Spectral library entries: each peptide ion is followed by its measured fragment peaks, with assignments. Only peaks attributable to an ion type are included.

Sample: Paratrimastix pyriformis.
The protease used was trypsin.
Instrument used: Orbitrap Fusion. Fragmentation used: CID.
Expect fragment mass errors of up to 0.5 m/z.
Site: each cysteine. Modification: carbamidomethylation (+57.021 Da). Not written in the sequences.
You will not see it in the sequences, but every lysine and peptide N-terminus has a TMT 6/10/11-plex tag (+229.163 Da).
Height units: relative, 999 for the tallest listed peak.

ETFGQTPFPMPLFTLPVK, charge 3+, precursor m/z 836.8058
960.5 <999> <b15-H2O++>
572.4 <917> <y3>
573.5 <310> <y3 isotope>
969.5 <151> <b15++>
808.9 <93> <y12++>
1137.6 <88> <b8>
1365.8 <84> <b10>
788.7 <83> <b12++>
1366.8 <75> <b10 isotope>
376.3 <62> <y1>
893.3 <57> <b6>
951.5 <42> <y15++>
685.3 <40> <y4>
786.5 <39> <y5>
554.4 <39> <y3-H2O>
1143.8 <33> <y8>
792.4 <32> <b5>
894.3 <28> <b6 isotope>
933.5 <28> <y6>
1144.7 <26> <y8 isotope>
Est. probability: 99%

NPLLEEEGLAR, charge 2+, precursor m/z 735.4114
1126.8 <999> <y10>
344.4 <444> <b1>
545.3 <325> <y5>
674.3 <316> <y6>
925.5 <316> <b6>
1054.5 <300> <b7>
416.3 <245> <y4>
803.4 <232> <y7>
796.4 <221> <b5>
667.4 <206> <b4>
1111.6 <194> <b8>
554.3 <167> <b3>
316.3 <140> <a1>
1295.7 <124> <b10>
916.4 <123> <y8>
1224.8 <102> <b9>
563.9 <97> <y10++>
Est. probability: 99%